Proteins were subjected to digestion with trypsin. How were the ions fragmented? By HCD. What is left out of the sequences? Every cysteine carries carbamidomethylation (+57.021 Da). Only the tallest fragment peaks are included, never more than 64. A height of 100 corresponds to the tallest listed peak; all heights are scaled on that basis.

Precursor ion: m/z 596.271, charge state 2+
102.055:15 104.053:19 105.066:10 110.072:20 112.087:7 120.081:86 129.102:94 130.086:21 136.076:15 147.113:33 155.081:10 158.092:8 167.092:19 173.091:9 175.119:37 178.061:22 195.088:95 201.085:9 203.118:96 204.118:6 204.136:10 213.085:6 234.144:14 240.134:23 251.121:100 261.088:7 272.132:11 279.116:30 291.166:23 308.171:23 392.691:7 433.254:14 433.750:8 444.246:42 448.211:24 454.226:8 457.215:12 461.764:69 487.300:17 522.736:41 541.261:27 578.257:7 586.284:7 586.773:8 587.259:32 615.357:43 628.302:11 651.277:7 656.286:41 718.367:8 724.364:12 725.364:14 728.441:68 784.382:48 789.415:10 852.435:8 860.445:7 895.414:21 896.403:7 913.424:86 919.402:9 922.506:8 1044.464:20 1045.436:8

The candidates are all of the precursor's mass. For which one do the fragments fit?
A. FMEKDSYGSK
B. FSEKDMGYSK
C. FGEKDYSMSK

FMEKDSYGSK, choice A. b and y ions that find a matching peak: 15 for A, 6 for B and 5 for C.

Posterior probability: 0.99
Interpreted peaks: y1 = 147.113, y2 = 234.144, y3 = 291.166, y4 = 454.226, y5 = 541.261, y6 = 656.286, y7 = 784.382, y7^2 = 392.691, y8 = 913.424, y8^2 = 457.215, y9 = 1044.464, y9^2 = 522.736, b2 = 279.116, b5 = 651.277, b9 = 1045.436, y1-H2O = 129.102, y1-NH3 = 130.086, y8-H2O = 895.414, y8-NH3 = 896.403, y8-H2O^2 = 448.211, a2 = 251.121, precursor-H2O^2 = 587.259, int. ME = 261.088, E immonium = 102.055, M immonium = 104.053, F immonium = 120.081, Y immonium = 136.076